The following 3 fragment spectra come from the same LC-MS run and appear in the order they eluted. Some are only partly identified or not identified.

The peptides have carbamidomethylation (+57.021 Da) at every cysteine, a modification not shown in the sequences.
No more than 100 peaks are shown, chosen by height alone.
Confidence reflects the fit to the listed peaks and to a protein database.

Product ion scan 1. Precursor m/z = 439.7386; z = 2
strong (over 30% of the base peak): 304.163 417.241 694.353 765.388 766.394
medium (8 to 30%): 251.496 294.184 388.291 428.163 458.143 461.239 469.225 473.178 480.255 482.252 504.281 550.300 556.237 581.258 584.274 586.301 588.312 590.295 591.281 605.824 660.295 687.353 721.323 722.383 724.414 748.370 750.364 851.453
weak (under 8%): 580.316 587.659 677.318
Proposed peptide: no reliable match

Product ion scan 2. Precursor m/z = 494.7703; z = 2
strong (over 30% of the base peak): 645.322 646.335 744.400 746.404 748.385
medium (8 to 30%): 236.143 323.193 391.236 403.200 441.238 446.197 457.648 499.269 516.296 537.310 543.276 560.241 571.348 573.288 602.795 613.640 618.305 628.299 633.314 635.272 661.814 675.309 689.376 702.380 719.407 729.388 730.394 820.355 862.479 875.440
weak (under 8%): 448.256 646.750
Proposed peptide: LMVEINNR [90%]
Mass error: +9.0 ppm; Share of listed intensity explained: 29%; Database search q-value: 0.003
Fragment matches:
403.200  y(3)
516.296  y(4)
645.322  y(5)
744.400  y(6)
875.440  y(7)
499.269  y(4)-NH3
628.299  y(5)-NH3

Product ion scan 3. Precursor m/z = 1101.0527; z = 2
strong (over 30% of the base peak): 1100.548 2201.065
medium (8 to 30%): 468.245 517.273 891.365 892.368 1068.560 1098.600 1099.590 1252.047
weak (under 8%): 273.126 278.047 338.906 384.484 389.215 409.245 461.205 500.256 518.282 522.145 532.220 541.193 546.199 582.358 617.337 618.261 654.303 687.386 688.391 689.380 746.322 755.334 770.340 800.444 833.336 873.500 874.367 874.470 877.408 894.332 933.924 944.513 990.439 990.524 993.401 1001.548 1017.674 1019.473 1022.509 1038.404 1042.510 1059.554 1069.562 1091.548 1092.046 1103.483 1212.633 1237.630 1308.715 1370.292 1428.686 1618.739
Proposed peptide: no peptide assigned

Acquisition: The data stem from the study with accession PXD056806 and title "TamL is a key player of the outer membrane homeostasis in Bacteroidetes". The sample material stems from Flavobacterium johnsoniae. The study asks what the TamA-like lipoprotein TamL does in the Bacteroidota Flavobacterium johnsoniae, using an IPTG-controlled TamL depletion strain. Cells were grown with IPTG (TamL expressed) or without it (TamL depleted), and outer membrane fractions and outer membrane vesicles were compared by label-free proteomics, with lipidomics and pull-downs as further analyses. Outer membrane or OMV proteins digested by FASP with trypsin; nanoLC (C18 Aurora 25 cm, 60 min gradient) on timsTOF Pro with DDA-PASEF. Sample conditions: medium: CYE medium. Proteins were proteolysed with trypsin. The instrument was timsTOF Pro.